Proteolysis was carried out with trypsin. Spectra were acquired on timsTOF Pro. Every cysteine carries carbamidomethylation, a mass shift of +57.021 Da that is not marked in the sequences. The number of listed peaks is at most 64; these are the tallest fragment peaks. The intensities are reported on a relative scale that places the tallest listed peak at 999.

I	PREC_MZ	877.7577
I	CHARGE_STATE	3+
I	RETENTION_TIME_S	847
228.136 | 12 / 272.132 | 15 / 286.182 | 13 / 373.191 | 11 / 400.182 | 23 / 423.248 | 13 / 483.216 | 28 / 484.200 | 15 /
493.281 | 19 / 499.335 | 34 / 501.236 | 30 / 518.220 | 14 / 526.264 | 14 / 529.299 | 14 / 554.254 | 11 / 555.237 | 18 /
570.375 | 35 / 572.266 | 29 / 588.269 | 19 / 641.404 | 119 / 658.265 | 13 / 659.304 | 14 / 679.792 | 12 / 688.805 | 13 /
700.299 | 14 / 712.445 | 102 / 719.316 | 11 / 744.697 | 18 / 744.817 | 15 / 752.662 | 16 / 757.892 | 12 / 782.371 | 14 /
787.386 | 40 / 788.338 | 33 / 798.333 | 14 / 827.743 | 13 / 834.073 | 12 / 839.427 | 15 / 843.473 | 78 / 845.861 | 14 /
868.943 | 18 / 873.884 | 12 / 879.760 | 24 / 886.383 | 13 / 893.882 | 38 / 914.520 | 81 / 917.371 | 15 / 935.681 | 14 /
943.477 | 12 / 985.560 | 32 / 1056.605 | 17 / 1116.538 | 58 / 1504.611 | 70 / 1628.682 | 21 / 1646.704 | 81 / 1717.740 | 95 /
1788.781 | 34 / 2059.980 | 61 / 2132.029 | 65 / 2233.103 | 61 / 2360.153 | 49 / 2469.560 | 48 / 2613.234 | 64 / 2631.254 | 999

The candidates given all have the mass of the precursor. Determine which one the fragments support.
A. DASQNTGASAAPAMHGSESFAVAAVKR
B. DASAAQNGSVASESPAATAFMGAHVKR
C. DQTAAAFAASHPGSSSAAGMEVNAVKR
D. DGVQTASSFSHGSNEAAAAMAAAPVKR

Answer: D
b and y ions that find a matching peak: 0 for A, 0 for B, 0 for C and 23 for D.

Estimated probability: 99%
Ions assigned: 228.136 = int VQ, 286.182 = y2-NH3+, 400.182 = b4+, 483.216 = b5-H2O+, 484.200 = b5-NH3+, 493.281 = y10++, 499.335 = y4+, 501.236 = b5+, 554.254 = b6-H2O+, 555.237 = b6-NH3+, 570.375 = y5+, 572.266 = b6+, 641.404 = y6+, 659.304 = b7+, 679.792 = b14-NH3++, 712.445 = y7+, 757.892 = y16++, 787.386 = y24+++, 788.338 = b16++, 843.473 = y8+, 886.383 = b19-NH3++, 914.520 = y9+, 943.477 = y19++, 985.560 = y10+, 1056.605 = y11+, 1116.538 = y23++, 1504.611 = b15+, 1628.682 = b17-H2O+, 1646.704 = b17+, 1717.740 = b18+, 1788.781 = b19+, 2059.980 = y21+, 2360.153 = y24+, 2631.254 = prec+